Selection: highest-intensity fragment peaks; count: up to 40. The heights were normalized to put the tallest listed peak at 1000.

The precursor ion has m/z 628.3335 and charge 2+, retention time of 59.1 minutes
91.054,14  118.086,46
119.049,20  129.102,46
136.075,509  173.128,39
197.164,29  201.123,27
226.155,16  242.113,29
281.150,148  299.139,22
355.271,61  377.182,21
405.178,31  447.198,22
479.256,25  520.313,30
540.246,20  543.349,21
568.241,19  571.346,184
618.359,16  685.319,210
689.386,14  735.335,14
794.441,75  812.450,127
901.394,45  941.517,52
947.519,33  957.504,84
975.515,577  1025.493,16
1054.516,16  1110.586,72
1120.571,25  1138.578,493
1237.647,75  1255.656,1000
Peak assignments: 118.09 [y1], 281.15 [y2], 685.32 [y6], 901.39 [y8], 355.27 [b3], 571.35 [b5], 812.45 [b8], 975.52 [b9], 1138.58 [b10], 794.44 [b8-H2O], 957.50 [b9-H2O], 479.26 [b9-H2O++], 1120.57 [b10-H2O], 543.35 [a5], 947.52 [a9], 1110.59 [a10], 1255.66 [prec], 173.13 [int(IS-CO)], 201.12 [int(IS)], 242.11 [int(PGS)], 405.18 [int(PGSY)], 568.24 [int(PGSYY)], 136.08 [immonium Y]
Candidates:
- KIISEPGSYYV (confidence 0.99)
Modifications: none
Molecular formula: C59H90N12O18
Mass error: +2.3 ppm
Share of listed intensity explained: 90%
Backbone bonds with an ion: 5 of 10
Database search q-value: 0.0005
Protein: Antizyme inhibitor 1 (AZIN1, O14977)
Position in protein: 267-277
Species: Homo sapiens
Residues whose order the peaks leave open: K1-I3, S4-E5, P6-S8

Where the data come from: Source species: Homo sapiens. Experimental condition: run type: fraction series; strain: SK-N-MC expressing HLA-A*02:01; material: cells; health: Ewing sarcoma; treatment: untreated; extract: HLA class I peptides (bb7.2 immunoprecipitation); fraction: 9. Protease: none. The mass spectrometer used for acquisition was Orbitrap Fusion.